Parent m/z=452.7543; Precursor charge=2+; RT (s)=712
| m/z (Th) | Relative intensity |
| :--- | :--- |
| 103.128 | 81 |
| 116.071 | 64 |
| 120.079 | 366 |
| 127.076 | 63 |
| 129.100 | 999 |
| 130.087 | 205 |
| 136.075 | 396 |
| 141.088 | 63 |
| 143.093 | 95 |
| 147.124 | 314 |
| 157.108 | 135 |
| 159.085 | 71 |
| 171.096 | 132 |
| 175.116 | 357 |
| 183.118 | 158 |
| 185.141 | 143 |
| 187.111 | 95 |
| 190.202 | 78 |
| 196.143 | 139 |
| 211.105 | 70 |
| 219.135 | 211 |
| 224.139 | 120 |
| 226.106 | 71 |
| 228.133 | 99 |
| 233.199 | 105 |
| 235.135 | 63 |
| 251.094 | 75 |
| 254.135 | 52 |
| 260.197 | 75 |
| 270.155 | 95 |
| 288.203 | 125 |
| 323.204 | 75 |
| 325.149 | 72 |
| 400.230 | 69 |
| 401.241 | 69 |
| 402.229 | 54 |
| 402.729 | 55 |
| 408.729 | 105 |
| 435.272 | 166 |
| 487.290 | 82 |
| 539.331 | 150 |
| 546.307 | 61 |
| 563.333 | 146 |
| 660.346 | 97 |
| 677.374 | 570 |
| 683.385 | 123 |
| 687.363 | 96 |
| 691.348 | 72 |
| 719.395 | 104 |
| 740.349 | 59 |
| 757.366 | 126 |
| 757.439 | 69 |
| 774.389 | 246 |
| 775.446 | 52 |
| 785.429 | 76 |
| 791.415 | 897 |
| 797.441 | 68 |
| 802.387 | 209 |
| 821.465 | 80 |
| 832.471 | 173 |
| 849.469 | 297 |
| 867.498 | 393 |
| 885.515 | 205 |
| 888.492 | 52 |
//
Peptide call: INNQFIR (99%)
Mods: none | Calculated monoisotopic mass: 903.4926 Da | Intensity explained: 33% | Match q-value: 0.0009 | Specificity: one end was not made by the enzyme | Order not shown by the fragments: none
Peak identities:
* 120.079 = imm(F)
* 157.108 = y1-H2O
* 175.116 = y1
* 211.105 = b2-NH3
* 228.133 = b2
* 288.203 = y2
* 325.149 = b3-NH3
* 435.272 = y3
* 546.307 = y4-NH3
* 563.333 = y4
* 660.346 = y5-NH3
* 677.374 = y5
* 774.389 = y6-NH3
* 791.415 = y6

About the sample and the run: Enzyme: trypsin.